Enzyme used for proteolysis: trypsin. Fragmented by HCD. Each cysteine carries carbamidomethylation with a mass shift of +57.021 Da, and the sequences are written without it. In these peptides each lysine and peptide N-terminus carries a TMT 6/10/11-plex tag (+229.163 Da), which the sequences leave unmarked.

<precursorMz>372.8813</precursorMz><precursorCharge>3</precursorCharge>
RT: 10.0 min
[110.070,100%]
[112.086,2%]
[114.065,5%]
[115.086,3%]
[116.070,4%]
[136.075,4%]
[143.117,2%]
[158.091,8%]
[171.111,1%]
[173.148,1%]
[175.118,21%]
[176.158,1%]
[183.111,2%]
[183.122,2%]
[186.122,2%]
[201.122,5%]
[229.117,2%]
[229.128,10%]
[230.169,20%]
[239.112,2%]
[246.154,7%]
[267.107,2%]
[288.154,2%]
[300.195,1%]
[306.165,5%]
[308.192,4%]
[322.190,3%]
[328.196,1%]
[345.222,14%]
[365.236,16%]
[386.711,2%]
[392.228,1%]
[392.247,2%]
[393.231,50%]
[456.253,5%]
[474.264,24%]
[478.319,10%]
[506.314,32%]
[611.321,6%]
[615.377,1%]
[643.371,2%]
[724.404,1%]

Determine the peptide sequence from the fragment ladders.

With a charge of 3+, the precursor at m/z 372.8813 amounts to 1115.622 Da as a neutral molecule.

With water plus a proton (19.018) as the starting point, the y ladder from the C-terminus reads:
y1 175.118: +156.100 = R
y2 246.154: +71.036 = A
y3 345.222: +99.068 = V
y4 474.264: +129.042 = E
y5 611.321: +137.057 = H
y6 724.404: +113.083 = L/I
Mass difference, last y ion to MH+: 392.23 = Y with the terminal +229.16

The b-ion series, read from the N-terminus, with a start of 1.007 (one proton):
b1 393.231: +392.224 = Y with the terminal +229.16
b2 506.314: +113.083 = L/I
b3 643.371: +137.057 = H

Match: YLHEVAR, calculated mass 1115.629 Da. The masses do not tell L from I, so that choice is not read from the ladders.

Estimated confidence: confident
Annotated peaks: 175.12 is y1, 246.15 is y2, 345.22 is y3, 474.26 is y4, 611.32 is y5, 306.17 is y5++, 724.40 is y6, 393.23 is b1, 506.31 is b2, 643.37 is b3, 322.19 is b3++, 386.71 is b4++, 158.09 is y1-NH3, 229.13 is y2-NH3, 328.20 is y3-NH3, 456.25 is y4-H2O, 365.24 is a1, 478.32 is a2, 615.38 is a3, 143.12 is internal VA-CO, 171.11 is internal VA, 201.12 is internal EV-CO, 229.12 is internal EV, 239.11 is internal HE-CO, 267.11 is internal HE, 110.07 is imm(H), 112.09 is imm(R-NH3), 136.08 is imm(Y), 230.17 is whole tag